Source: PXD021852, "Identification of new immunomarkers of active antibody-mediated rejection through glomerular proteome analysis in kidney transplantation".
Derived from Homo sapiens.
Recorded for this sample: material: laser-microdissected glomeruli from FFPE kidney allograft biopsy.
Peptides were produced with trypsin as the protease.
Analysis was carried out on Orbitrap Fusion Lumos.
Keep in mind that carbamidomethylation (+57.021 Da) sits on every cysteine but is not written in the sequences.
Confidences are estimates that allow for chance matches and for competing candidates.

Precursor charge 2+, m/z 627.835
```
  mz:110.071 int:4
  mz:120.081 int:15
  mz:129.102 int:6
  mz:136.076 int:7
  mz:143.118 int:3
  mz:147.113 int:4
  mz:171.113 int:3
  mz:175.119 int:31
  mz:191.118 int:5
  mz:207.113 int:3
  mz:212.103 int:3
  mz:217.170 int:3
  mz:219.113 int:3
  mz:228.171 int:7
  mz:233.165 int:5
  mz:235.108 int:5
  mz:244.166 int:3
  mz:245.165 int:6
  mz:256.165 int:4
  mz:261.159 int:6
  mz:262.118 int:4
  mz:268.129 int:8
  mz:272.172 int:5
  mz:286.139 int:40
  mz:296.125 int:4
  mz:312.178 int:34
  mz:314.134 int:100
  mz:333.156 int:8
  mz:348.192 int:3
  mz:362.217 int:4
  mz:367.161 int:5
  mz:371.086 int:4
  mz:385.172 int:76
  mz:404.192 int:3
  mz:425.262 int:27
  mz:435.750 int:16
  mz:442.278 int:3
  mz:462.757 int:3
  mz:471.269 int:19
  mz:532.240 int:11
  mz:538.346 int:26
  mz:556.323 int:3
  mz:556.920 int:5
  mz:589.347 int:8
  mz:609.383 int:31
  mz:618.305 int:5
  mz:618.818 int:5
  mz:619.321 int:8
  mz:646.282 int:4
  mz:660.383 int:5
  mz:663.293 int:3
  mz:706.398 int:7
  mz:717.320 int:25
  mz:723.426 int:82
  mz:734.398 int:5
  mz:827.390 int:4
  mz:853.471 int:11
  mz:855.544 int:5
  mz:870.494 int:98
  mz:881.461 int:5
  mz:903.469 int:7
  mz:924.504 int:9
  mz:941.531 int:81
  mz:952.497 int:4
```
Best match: (+27.99)-DGLAFNALIHR
Posterior probability: 0.90
Mods: formylation on the N-terminus
Theoretical neutral mass: 1253.6517 Da
Matched intensity: 85%
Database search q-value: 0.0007
Observed mass: 1253.655 Da
Residues the ladder does not order: G2-L3
Marked peaks:
mz,ion
175.119,y1
312.178,y2
425.262,y3
538.346,y4
609.383,y5
723.426,y6
362.217,y6^2+
870.494,y7
435.750,y7^2+
941.531,y8
471.269,y8^2+
556.323,y10^2+
314.134,b3
385.172,b4
532.240,b5
646.282,b6
717.320,b7
706.398,y6-NH3
853.471,y7-NH3
924.504,y8-NH3
462.757,y8-NH3^2+
296.125,b3-H2O
367.161,b4-H2O
286.139,a3
619.321,precursor-NH3^2+
143.118,int. GL-CO
171.113,int. GL
191.118,int. AF-CO
219.113,int. AF
262.118,int. FN
333.156,int. AFN
404.192,int. AFNA
110.071,Imm-H
120.081,Imm-F